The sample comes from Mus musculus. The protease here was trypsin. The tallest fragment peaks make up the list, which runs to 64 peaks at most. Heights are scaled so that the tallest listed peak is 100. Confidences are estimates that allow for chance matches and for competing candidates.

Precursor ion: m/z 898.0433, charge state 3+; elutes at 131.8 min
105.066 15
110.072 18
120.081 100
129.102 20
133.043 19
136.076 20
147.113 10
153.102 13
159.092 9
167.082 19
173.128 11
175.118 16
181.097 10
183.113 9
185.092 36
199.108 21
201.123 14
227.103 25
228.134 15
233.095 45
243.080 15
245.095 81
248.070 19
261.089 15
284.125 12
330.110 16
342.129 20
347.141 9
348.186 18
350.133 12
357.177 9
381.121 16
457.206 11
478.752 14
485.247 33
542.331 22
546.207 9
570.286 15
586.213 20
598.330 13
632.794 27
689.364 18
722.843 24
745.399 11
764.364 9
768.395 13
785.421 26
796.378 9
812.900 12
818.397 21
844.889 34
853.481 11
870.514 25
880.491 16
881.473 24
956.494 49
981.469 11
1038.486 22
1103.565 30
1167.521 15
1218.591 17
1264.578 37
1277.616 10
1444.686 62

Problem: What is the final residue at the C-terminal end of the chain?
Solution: K = lysine.

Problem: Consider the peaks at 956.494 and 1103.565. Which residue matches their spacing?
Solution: Taking the difference yields 147.071, in agreement with phenylalanine (F), residue mass 147.068.

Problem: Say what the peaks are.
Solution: [(147.113, "y(1) +K"), (348.186, "y(3) +NS"), (485.247, "y(4) +H"), (598.330, "y(5) +L"), (745.399, "y(6) +F"), (956.494, "y(8) +PN"), (478.752, "y(8)++"), (1103.565, "y(9) +F"), (1218.591, "y(10) +D"), (1444.686, "y(12) +PE"), (722.843, "y(12)++"), (844.889, "y(14)++ +PM(ox)"), (261.089, "b(2) +EM"), (129.102, "y(1)-H2O"), (243.080, "b(2)-H2O"), (330.110, "b(3)-H2O"), (233.095, "a(2)"), (342.129, "internal-PED"), (350.133, "internal-FSD"), (110.072, "immonium H"), (120.081, "immonium F"), (133.043, "immonium C(cam)")]

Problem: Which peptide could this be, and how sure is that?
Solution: EMSC(cam)FSDFPM(ox)PEDFPNFLHNSK (confidence 0.99)

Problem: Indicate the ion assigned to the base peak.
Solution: m/z 120.081 is labelled immonium F, which refers to the immonium ion of phenylalanine.

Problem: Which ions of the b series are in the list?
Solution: b2.

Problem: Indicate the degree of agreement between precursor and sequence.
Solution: Taking 898.0433 as the calculated m/z, the error equals 0.0 ppm.